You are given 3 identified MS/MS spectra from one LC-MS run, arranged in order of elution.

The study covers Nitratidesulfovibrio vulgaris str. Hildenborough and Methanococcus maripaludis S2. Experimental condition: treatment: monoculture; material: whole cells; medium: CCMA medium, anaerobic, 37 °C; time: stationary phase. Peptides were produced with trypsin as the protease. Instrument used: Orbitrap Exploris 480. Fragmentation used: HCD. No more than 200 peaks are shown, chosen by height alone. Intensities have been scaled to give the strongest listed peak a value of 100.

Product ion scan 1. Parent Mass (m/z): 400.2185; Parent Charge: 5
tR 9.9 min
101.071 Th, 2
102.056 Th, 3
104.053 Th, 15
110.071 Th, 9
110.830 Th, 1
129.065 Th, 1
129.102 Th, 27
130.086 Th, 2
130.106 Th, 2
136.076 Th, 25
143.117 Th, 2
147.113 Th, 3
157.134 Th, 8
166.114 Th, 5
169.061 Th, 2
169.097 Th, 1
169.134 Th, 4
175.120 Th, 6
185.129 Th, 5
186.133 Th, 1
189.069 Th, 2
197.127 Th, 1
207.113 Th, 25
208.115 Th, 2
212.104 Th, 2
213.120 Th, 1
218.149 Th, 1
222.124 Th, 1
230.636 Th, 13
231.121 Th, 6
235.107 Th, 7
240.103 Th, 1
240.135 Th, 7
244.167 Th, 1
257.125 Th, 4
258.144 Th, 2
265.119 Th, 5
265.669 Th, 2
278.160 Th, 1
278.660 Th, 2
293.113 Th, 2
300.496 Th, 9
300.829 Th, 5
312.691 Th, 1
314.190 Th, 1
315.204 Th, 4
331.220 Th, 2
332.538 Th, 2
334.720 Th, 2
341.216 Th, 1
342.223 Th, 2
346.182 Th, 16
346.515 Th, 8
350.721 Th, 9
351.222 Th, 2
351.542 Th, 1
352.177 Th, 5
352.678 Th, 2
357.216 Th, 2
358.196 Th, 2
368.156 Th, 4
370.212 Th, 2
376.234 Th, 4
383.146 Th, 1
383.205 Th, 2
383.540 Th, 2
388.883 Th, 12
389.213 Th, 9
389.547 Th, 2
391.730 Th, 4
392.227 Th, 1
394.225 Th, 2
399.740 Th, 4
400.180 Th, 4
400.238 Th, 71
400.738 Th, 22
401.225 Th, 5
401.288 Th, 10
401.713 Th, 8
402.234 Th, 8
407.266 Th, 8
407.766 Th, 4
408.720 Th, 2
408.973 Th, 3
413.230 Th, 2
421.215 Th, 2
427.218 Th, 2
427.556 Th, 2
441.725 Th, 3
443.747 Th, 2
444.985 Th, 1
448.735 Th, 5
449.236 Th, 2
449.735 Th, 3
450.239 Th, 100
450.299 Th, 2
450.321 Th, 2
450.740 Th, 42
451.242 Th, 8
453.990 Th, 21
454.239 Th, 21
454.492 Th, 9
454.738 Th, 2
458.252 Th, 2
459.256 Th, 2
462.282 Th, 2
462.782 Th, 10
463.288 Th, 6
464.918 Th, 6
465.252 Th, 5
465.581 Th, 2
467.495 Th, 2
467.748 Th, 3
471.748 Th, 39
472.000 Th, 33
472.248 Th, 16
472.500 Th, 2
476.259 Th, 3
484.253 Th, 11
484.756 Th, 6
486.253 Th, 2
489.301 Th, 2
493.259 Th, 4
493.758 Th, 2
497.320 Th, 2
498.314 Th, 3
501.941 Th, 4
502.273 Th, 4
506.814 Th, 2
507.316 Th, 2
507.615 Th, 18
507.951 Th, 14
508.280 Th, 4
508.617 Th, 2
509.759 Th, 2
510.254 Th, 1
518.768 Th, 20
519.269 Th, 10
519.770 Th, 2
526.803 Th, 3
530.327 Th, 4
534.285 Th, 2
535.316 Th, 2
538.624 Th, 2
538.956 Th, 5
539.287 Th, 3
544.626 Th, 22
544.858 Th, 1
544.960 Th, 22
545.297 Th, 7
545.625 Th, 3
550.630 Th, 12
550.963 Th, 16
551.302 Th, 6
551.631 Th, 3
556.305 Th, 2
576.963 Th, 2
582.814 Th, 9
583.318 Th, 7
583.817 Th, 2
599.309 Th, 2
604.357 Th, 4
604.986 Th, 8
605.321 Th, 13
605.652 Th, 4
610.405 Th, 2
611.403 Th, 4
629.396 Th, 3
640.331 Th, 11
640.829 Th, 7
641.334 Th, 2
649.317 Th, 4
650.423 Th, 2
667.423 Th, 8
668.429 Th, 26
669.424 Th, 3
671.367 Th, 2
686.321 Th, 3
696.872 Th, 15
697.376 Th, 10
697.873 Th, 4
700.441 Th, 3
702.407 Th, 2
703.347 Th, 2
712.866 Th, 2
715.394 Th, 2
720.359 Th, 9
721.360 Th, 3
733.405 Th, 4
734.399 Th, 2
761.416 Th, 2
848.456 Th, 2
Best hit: IAYEKLDKHPVNEERR, probability 99%
Mods: none
Molecular formula: C87H141N27O27
Monoisotopic mass: 1996.0490 Da
Backbone bonds with an ion: 12 of 15
Precursor neutral mass: 1996.056 Da
Order not shown by the fragments: I1-A2, P10-V11, N12-E13
Matched peaks: y1 at 175.120; y2 at 331.220; y2 2+ at 166.114; y3 2+ at 230.636; y5 at 703.347; y5 2+ at 352.177; y7 2+ at 450.239; y7 3+ at 300.496; y8 2+ at 518.768; y8 3+ at 346.182; y9 2+ at 582.814; y9 3+ at 388.883; y10 2+ at 640.331; y11 2+ at 696.872; y11 3+ at 464.918; y12 3+ at 507.615; y13 3+ at 550.630; y14 3+ at 604.986; b2 at 185.129; y2-NH3 at 314.190; y3-NH3 2+ at 222.124; y5-NH3 at 686.321; y7-NH3 2+ at 441.725; y8-H2O 2+ at 509.759; y8-NH3 2+ at 510.254; a2 at 157.134; int. PV-CO at 169.134; int. PV at 197.127; int. AY-CO at 207.113; int. AY at 235.107; int. EK-H2O at 240.135; int. EK at 258.144; int. YE-CO at 265.119; int. YE at 293.113; int. KLD at 357.216; int. KHPV at 462.282; imm(E) at 102.056; imm(H) at 110.071; imm(Y) at 136.076; b2 isotope at 186.133; int. AY-CO isotope at 208.115; y7 3+ isotope at 300.829; y8 3+ isotope at 346.515; y5 2+ isotope at 352.678; y7 2+ isotope at 450.740; y7 2+ 2nd isotope at 451.242; y11 3+ isotope at 465.252; y12 3+ isotope at 507.951; y8 2+ isotope at 519.269; y8 2+ 2nd isotope at 519.770; y13 3+ isotope at 550.963; y13 3+ 2nd isotope at 551.302; y9 2+ isotope at 583.318; y9 2+ 2nd isotope at 583.817; y14 3+ isotope at 605.321; y14 3+ 2nd isotope at 605.652; y10 2+ isotope at 640.829; y10 2+ 2nd isotope at 641.334; y11 2+ isotope at 697.376; y11 2+ 2nd isotope at 697.873
Probable second peptide in the scan: MGIRPPK [z=2] - y1 at 147.113; b2 at 189.069; y2 at 244.167; b4 at 458.252; y4 at 497.320; y5 at 610.405; y6 at 667.423

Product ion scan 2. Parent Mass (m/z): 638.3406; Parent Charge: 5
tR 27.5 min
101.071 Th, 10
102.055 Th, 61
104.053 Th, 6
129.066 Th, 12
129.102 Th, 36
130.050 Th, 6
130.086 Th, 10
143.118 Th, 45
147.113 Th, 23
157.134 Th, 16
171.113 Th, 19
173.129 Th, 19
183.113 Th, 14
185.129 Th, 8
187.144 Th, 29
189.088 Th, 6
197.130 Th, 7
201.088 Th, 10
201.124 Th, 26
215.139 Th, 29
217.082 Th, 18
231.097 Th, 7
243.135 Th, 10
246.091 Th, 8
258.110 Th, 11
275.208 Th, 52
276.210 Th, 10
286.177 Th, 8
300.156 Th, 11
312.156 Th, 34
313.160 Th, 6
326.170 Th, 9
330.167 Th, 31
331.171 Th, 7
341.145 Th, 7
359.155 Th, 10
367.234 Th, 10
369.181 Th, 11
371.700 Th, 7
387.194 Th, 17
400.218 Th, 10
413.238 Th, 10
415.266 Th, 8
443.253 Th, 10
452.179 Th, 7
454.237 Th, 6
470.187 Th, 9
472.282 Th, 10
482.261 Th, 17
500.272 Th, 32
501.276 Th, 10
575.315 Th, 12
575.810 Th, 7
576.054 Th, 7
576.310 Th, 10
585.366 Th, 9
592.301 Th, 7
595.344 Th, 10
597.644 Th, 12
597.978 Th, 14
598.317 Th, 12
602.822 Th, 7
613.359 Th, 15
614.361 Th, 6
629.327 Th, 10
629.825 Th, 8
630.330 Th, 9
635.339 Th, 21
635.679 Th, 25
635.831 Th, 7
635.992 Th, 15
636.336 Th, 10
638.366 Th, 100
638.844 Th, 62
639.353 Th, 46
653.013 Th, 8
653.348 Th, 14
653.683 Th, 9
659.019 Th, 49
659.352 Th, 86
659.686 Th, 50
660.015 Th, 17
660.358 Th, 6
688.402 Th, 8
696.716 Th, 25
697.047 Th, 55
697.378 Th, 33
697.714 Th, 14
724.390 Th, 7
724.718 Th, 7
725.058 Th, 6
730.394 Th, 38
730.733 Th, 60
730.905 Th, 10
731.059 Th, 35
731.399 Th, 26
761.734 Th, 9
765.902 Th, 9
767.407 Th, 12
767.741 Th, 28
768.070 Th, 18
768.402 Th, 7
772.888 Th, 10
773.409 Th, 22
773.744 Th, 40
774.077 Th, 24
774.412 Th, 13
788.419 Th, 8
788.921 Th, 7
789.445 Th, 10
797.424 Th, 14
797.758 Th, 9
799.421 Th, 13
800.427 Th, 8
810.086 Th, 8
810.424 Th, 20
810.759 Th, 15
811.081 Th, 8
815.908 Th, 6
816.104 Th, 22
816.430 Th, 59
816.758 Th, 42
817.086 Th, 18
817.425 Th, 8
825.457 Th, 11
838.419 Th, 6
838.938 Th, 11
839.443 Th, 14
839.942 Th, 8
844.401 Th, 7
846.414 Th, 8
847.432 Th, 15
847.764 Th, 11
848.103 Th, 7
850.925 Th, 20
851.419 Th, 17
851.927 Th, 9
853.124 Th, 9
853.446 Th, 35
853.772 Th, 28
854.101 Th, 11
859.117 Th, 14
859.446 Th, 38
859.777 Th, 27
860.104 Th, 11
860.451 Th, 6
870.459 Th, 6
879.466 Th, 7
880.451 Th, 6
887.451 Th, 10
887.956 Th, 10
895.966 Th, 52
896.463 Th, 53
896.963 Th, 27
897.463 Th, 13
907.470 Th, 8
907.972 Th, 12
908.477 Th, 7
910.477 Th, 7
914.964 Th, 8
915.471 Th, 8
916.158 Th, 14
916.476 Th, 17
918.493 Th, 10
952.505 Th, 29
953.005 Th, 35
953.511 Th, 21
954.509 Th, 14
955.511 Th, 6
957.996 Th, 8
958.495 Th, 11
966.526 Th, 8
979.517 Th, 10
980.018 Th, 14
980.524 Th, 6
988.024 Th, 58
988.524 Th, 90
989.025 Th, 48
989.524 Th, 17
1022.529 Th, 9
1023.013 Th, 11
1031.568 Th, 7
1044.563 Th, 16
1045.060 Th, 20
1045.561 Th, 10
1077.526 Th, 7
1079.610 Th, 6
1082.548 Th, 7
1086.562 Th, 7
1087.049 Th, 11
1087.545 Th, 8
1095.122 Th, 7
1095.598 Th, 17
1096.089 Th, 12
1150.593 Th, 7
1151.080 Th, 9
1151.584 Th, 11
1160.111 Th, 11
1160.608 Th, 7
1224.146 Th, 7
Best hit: LSEIGIEGAETIAINTDKQHLEHINADKK, probability 99%
Mods: none
Molecular formula: C137H227N39O48
Monoisotopic mass: 3186.6521 Da
Backbone bonds with an ion: 22 of 28
Precursor neutral mass: 3186.667 Da
Order not shown by the fragments: L1-S2, K18-Q19, H20-E22, N25-D27
Matched peaks: y1 at 147.113; y2 at 275.208; y5 at 575.315; y6 at 688.402; y7 at 825.457; y7 2+ at 413.238; y10 2+ at 602.822; y12 2+ at 730.905; y13 2+ at 788.419; y14 2+ at 838.938; y15 2+ at 895.966; y15 3+ at 597.644; y16 2+ at 952.505; y16 3+ at 635.339; y17 2+ at 988.024; y17 3+ at 659.019; y18 2+ at 1044.563; y18 3+ at 696.716; y19 3+ at 730.394; y20 3+ at 773.409; y22 3+ at 816.104; y23 3+ at 859.117; y27 5+ at 598.317; b2 at 201.124; b3 at 330.167; b4 at 443.253; b5 at 500.272; b6 at 613.359; b8 at 799.421; b9 at 870.459; y1-H2O at 129.102; y1-NH3 at 130.086; y15-NH3 2+ at 887.451; y17-NH3 2+ at 979.517; y20-H2O 2+ at 1150.593; b2-H2O at 183.113; b3-H2O at 312.156; b5-H2O at 482.261; b6-H2O at 595.344; b7-H2O at 724.390; b11-H2O at 1082.548; a2 at 173.129; a6 at 585.366; int. EGA at 258.110; int. TIA at 286.177; int. EIG at 300.156; int. GAET at 359.155; int. AINT at 400.218; imm(Q) at 101.071; imm(E) at 102.055; y2 isotope at 276.210; b3-H2O isotope at 313.160; b3 isotope at 331.171; b5 isotope at 501.276; y15 3+ isotope at 597.978; b6 isotope at 614.361; y17 3+ isotope at 659.352; y17 3+ 2nd isotope at 659.686; y17 3+ 3rd isotope at 660.015; y18 3+ isotope at 697.047; y18 3+ 2nd isotope at 697.378; y18 3+ 3rd isotope at 697.714; y19 3+ isotope at 730.733; y20 3+ isotope at 773.744; y20 3+ 2nd isotope at 774.077; y20 3+ 3rd isotope at 774.412; y13 2+ isotope at 788.921; b8 isotope at 800.427; y14 2+ isotope at 839.443; y14 2+ 2nd isotope at 839.942; y23 3+ isotope at 859.446; y23 3+ 2nd isotope at 859.777; y23 3+ 3rd isotope at 860.104; y15-NH3 2+ isotope at 887.956; y15 2+ isotope at 896.463; y15 2+ 2nd isotope at 896.963; y15 2+ 3rd isotope at 897.463; y16 2+ isotope at 953.005; y16 2+ 2nd isotope at 953.511; y17-NH3 2+ isotope at 980.018; y17-NH3 2+ 2nd isotope at 980.524; y17 2+ isotope at 988.524; y17 2+ 2nd isotope at 989.025; y17 2+ 3rd isotope at 989.524; y18 2+ isotope at 1045.060; y18 2+ 2nd isotope at 1045.561

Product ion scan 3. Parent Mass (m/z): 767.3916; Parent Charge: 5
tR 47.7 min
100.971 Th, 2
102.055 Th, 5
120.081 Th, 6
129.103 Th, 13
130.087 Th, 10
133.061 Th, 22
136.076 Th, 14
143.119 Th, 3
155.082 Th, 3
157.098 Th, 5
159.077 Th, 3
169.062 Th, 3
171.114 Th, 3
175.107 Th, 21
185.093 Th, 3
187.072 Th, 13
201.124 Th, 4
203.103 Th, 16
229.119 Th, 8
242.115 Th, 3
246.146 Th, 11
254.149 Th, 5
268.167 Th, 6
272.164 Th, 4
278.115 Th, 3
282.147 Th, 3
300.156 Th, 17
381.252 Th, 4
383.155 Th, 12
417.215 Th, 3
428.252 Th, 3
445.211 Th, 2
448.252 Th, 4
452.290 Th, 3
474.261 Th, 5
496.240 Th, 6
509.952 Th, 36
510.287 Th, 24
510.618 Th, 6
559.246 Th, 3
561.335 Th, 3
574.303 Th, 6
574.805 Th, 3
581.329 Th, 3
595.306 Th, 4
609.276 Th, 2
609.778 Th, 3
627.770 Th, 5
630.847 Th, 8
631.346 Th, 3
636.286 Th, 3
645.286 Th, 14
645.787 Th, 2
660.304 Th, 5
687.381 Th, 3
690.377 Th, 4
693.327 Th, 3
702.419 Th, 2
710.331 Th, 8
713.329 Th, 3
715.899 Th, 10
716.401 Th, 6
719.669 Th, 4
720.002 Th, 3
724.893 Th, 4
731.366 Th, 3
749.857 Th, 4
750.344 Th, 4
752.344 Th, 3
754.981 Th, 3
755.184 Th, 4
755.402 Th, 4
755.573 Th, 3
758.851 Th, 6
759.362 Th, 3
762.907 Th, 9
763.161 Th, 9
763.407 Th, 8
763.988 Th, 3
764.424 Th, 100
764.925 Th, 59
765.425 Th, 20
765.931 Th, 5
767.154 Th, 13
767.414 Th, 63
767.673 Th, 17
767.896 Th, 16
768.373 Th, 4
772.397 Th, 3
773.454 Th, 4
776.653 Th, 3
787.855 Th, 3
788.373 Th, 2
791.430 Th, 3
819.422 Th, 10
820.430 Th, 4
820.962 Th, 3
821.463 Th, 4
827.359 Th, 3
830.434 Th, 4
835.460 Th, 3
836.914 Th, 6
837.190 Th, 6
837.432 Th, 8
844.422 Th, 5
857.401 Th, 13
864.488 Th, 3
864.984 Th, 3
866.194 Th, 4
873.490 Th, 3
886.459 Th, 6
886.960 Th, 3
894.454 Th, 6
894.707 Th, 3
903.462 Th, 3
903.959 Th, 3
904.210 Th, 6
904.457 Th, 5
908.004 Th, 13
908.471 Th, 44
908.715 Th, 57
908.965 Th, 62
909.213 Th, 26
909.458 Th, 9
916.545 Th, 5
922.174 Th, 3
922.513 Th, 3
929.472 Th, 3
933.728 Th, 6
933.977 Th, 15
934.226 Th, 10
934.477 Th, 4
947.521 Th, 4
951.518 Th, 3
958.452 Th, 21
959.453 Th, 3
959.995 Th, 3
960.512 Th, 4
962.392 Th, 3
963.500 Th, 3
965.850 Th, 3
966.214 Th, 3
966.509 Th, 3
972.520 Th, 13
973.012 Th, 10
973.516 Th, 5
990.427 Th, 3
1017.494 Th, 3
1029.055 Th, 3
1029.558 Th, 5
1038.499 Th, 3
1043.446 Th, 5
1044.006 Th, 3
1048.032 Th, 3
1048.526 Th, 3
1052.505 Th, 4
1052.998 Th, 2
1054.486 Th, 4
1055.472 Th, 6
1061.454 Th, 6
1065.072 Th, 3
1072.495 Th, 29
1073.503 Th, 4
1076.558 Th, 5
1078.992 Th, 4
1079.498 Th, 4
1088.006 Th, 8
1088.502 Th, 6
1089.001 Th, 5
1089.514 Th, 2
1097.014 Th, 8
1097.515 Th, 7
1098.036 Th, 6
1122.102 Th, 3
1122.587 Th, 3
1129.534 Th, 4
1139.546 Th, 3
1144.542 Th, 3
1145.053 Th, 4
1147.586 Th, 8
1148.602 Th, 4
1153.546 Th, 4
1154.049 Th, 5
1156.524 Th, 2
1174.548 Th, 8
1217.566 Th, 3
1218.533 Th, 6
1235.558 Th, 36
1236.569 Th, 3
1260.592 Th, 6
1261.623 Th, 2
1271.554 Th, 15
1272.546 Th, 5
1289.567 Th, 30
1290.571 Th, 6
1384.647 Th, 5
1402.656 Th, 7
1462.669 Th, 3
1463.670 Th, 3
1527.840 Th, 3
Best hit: TTGNDLEERMESVKDALESSIPGIIAEKEEISSVR, probability 90%
Mods: none
Molecular formula: C160H270N44O62S
Monoisotopic mass: 3831.9048 Da
Backbone bonds with an ion: 19 of 34
Precursor neutral mass: 3831.922 Da
Order not shown by the fragments: G3-V13, D15-A16, S32-R35
Matched peaks: y4 at 448.252; y5 at 561.335; y6 at 690.377; y7 at 819.422; y8 at 947.521; y8 2+ at 474.261; y9 at 1076.558; y10 at 1147.586; y10 2+ at 574.303; y11 2+ at 630.847; y12 2+ at 687.381; y13 2+ at 715.899; y14 at 1527.840; y14 2+ at 764.424; y14 3+ at 509.952; y15 2+ at 820.962; y16 2+ at 864.488; y17 2+ at 908.004; y18 2+ at 972.520; y19 2+ at 1029.055; y21 2+ at 1122.102; b2 at 203.103; b13 at 1462.669; b20 2+ at 1097.014; b21 2+ at 1153.546; y5-H2O 2+ at 272.164; y18-H2O 2+ at 963.500; b2-H2O at 185.093; b3-H2O at 242.115; b20-H2O 2+ at 1088.006; b21-H2O 2+ at 1144.542; a2 at 175.107; parent-NH3 5+ at 763.988; int. IPG at 268.167; int. DAL at 300.156; int. IPGI at 381.252; int. KDAL at 428.252; int. PGIIA at 452.290; int. PGIIAE at 581.329; imm(E) at 102.055; y14 3+ isotope at 510.287; y14 3+ 2nd isotope at 510.618; y10 2+ isotope at 574.805; y11 2+ isotope at 631.346; y13 2+ isotope at 716.401; y14 2+ isotope at 764.925; y14 2+ 2nd isotope at 765.425; y14 2+ 3rd isotope at 765.931; y7 isotope at 820.430; y15 2+ isotope at 821.463; y16 2+ isotope at 864.984; y19 2+ isotope at 1029.558; b20-H2O 2+ isotope at 1088.502; b20-H2O 2+ 2nd isotope at 1089.001; b20 2+ isotope at 1097.515; b21-H2O 2+ isotope at 1145.053; b21 2+ isotope at 1154.049; b13 isotope at 1463.670